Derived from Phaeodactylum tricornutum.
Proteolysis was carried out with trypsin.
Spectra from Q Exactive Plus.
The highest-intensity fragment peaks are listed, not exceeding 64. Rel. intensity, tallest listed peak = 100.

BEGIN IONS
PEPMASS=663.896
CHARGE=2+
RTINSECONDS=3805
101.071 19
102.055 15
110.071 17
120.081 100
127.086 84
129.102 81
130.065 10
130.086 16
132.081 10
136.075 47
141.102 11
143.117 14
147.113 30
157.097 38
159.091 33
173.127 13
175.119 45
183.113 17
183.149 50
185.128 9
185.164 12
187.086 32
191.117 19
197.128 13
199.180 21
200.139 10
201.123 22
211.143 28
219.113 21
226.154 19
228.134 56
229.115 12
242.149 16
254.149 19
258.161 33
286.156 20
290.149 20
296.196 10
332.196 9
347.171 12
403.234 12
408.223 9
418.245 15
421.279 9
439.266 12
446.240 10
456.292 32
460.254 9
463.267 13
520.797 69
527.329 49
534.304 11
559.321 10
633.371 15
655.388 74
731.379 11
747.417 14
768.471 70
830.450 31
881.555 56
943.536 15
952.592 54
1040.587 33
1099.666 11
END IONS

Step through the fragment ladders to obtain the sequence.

Precursor: m/z 663.896; charge: 2+; neutral mass: 1325.777 Da.

From the C-terminus, the y series, with water plus one proton (19.018) as its origin:
y1 175.119: +156.101 = R
y ion 456.292: +281.173 = a gap (residues unknown)
y ion 527.329: +71.037 = A
y ion 655.388: +128.059 = Q
y ion 768.471: +113.083 = L/I
y ion 881.555: +113.084 = L/I
y ion 952.592: +71.037 = A
y ion 1099.666: +147.074 = F
Taking the last y ion from MH+ leaves 227.12 = perhaps A + R, or L/I + N, or Q + V (order unknown)

The b series goes from the N-terminus, and its starting value is a proton (1.007):
b ion 157.097: +156.090 = perhaps R, or G + V (order unknown)
b ion 228.134: +71.037 = A
b ion 446.240: +218.106 = perhaps A + F (order unknown)
b ion 559.321: +113.081 = L/I

The steps fix (156.090 Da)AFALLQA(281.173 Da)R, where a mass stands for residues that they leave open. L = Leu or Ile.

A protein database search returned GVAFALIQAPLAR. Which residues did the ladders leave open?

156.090 = GV (calculated 156.090)
281.173 = PLA (calculated 281.174)
Its calculated mass is 1325.782 Da, and the precursor gives 1325.777.

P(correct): 99%
Fragment ions: imm. Q = 101.071, imm. F = 120.081, a2 = 129.102, b2 = 157.097, y1 = 175.119, PL-CO internal = 183.149, AL internal = 185.128, AF-CO internal = 191.117, a3 = 200.139, PL internal = 211.143, AF internal = 219.113, b3 = 228.134, IQ internal = 242.149, AFA internal = 290.149, FAL internal = 332.196, AFAL internal = 403.234, a5 = 418.245, y4-NH3 = 439.266, b5 = 446.240, y4 = 456.292, y5 = 527.329, b6 = 559.321, y6 = 655.388, y7 = 768.471, y8 = 881.555, y9 = 952.592, y10 = 1099.666